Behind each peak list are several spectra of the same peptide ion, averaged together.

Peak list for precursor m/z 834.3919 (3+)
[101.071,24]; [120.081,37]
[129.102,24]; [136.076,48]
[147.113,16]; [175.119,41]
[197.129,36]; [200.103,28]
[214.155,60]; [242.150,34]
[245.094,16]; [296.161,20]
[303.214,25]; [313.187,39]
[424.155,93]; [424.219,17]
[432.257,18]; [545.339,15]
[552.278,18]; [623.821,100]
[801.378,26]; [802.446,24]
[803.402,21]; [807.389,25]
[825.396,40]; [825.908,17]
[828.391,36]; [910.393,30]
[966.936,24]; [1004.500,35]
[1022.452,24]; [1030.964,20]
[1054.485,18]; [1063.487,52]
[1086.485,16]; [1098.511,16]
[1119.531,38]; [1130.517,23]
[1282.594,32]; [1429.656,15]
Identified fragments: a1 = 101.071; Imm-F = 120.081; Imm-Y = 136.076; y1 = 175.119; internal AQ = 200.103; a2 = 214.155; b2 = 242.150; b3-NH3 = 296.161; y2 = 303.214; b3 = 313.187; internal M[Oxidation]EF = 424.155; b4-NH3 = 424.219; y3 = 432.257; y4 = 545.339; b5-NH3 = 552.278; y6 = 802.446; precursor-H2O+++ = 828.391; y14++ = 910.393; y15++ = 966.936; y8 = 1004.500; y16-NH3++ = 1022.452; y16++ = 1030.964; y17-NH3++ = 1086.485; y18-CH4SO++ = 1098.511; y9 = 1119.531; y18++ = 1130.517; y10 = 1282.594; y11 = 1429.656
Best hit: QLAQQLNM[Oxidation]EFYDSDQEIEKR (0.99)
Modifications: oxidation on M8 | Formula: C106H165N29O39S | Explained intensity: 68% | Residues the ladder does not order: Q1-L2, N7-E9, S13-D14, Q15-E16

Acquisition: The sample comes from Escherichia coli. Fragmentation technique: HCD.